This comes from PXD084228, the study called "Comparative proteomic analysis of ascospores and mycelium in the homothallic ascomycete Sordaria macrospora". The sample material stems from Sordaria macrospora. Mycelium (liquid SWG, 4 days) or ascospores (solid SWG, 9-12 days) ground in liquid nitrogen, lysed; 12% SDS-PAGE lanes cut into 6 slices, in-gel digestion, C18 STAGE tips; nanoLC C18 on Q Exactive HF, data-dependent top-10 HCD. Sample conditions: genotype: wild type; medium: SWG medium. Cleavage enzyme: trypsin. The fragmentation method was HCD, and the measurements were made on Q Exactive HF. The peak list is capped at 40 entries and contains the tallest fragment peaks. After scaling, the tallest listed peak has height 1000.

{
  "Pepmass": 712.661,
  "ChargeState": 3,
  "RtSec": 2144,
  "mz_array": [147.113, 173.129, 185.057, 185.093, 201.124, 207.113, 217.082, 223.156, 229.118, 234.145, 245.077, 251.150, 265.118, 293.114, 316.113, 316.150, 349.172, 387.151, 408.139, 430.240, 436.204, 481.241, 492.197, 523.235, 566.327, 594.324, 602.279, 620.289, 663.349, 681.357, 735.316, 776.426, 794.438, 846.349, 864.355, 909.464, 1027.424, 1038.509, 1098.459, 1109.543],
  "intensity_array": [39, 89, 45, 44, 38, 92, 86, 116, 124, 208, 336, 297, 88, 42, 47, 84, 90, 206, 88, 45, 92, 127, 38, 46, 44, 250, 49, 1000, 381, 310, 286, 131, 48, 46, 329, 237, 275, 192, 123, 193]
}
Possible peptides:
1. HLTELSIDEAYEDPSSDSK: 0.99
Modifications: none
Cleavages seen: 16 of 18
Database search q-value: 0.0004
From protein: Proteasome subunit beta (SMACR_00313, A0A8S9A878)
Residues: 98-116
Taxon: Sordaria macrospora
Fragment ions: 620.289 (y(6)); 663.349 (b(6)-18); 245.077 (int. DE); 864.355 (y(8)); 681.357 (b(6)); 251.150 (b(2)); 735.316 (y(7)); 1027.424 (y(9)); 594.324 (b(5)); 909.464 (b(8)); 234.145 (y(2)); 387.151 (int. DPSS); 1109.543 (b(10)); 1038.509 (b(9)); 776.426 (b(7)-18); 481.241 (b(4)); 229.118 (int. ID); 1098.459 (y(10)); 223.156 (a(2)); 436.204 (y(4)); 349.172 (y(3)); 173.129 (int. LS-28); 408.139 (int. YED); 265.118 (int. YE-28); 217.082 (int. DE-28); 316.150 (int. SID); 602.279 (y(6)-18); 794.438 (b(7)); 316.113 (int. DEA); 846.349 (y(8)-18); 523.235 (y(5)); 566.327 (a(5)); 185.093 (int. PS); 293.114 (int. YE); 147.113 (y(1)); 201.124 (int. LS)